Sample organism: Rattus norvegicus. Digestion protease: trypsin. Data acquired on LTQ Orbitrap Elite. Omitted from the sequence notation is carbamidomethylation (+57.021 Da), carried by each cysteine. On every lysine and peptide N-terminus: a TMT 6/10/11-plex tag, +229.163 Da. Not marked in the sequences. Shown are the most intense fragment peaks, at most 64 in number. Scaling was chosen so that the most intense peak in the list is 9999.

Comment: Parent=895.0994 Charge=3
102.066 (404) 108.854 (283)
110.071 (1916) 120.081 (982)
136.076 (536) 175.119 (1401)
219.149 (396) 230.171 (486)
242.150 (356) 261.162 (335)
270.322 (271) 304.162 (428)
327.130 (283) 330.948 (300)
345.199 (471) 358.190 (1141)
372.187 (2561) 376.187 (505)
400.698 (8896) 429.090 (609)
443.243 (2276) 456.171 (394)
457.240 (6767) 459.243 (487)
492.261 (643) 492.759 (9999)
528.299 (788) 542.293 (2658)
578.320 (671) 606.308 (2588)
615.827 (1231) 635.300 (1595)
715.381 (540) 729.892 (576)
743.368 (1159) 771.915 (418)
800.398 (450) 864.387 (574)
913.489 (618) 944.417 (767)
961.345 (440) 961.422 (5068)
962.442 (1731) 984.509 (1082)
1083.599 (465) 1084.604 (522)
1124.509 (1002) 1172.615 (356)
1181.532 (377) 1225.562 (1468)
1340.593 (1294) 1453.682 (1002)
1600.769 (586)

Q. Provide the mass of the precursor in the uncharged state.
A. 2682.276 Da, from (m/z − 1.00728) × 3.

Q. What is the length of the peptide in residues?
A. It has 21 residues.

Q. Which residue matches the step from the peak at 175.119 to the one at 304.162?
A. The spacing comes out at 129.043. That corresponds to glutamate (E), residue mass 129.043.

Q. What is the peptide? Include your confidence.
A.
1. DNFHGLAVFLDTYPNDETTER (0.99)

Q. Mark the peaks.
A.
H immonium: 110.071
F immonium: 120.081
Y immonium: 136.076
y1: 175.119
cleaved tag: 230.171
internal-GLA: 242.150
internal-FL: 261.162
y2: 304.162
internal-PND: 327.130
b1: 345.199
b4^2: 372.187
internal-FLD: 376.187
b5^2: 400.698
internal-PNDE: 456.171
b6^2: 457.240
b2: 459.243
b7^2: 492.759
b8^2: 542.293
a3: 578.320
b3: 606.308
b9^2: 615.827
y5: 635.300
b4: 743.368
y8: 961.422
b7: 984.509

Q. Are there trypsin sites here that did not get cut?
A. No missed sites.

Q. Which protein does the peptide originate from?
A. Lman2 protein (Lman2, B0BNG3), residues 154 to 174.

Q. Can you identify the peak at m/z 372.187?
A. m/z 372.187 is due to b4^2, that is, the first 4 residues (DNFH), charge 2+.